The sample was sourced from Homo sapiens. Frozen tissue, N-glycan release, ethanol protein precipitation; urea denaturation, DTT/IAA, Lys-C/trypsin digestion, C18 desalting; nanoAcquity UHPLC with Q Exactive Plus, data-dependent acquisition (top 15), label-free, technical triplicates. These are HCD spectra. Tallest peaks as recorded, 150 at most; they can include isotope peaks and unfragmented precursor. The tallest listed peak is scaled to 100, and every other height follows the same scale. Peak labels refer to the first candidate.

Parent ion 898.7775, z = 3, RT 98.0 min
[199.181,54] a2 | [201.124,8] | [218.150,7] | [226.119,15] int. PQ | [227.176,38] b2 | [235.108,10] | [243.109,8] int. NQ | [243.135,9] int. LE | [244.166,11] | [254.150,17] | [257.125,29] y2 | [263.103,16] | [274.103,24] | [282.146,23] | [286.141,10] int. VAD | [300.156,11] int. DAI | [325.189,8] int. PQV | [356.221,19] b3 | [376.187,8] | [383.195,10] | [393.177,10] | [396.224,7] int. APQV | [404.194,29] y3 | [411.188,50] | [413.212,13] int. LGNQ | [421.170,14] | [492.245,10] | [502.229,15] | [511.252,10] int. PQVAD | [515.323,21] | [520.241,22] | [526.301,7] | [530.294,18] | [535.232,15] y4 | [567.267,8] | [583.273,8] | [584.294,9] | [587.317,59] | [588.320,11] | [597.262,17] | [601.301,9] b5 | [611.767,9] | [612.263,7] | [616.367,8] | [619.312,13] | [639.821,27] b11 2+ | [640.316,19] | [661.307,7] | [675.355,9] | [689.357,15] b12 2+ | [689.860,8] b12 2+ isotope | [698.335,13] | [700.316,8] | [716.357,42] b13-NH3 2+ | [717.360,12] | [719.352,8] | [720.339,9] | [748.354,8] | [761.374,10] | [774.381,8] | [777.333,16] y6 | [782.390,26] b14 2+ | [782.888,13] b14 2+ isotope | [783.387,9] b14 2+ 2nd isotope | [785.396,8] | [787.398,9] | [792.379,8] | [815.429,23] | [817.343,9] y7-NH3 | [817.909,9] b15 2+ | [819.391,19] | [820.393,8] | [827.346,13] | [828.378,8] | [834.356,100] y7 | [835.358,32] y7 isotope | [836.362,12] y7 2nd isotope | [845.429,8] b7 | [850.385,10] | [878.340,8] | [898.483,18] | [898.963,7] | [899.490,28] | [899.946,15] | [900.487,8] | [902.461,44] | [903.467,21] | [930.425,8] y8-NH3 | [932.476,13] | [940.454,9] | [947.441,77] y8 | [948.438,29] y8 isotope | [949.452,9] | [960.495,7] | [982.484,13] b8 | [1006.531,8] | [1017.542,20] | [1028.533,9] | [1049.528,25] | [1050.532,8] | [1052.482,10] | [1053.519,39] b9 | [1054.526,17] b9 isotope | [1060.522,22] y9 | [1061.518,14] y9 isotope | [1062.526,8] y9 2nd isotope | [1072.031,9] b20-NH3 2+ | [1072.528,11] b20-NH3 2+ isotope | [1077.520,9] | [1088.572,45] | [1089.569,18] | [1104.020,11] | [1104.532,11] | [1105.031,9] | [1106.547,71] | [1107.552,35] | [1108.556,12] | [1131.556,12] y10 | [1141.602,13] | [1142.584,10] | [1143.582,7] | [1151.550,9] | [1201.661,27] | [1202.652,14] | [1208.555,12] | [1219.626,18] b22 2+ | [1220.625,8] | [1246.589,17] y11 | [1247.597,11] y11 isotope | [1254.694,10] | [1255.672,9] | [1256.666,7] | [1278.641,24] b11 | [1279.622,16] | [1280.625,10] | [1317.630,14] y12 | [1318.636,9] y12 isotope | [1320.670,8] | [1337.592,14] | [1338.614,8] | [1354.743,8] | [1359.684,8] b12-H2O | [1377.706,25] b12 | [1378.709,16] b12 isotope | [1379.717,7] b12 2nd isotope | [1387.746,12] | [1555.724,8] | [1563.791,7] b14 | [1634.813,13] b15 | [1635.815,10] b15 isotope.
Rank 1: LLEMNLMHAPQVADAILGNQMFTH - 99%
Formula: C118H188N32O34S3 | Theoretical neutral mass: 2693.3128 Da | Error: -0.8 ppm | Share of listed intensity explained: 43% | Cleavages seen: 17 of 23 | Source protein: Clathrin heavy chain 1 (CLTC, Q00610) | Protein positions: 584-607 | Species: Homo sapiens | Order not shown by the fragments: M4-N5, L6-M7, P10-Q11, N19-Q20, T23-H24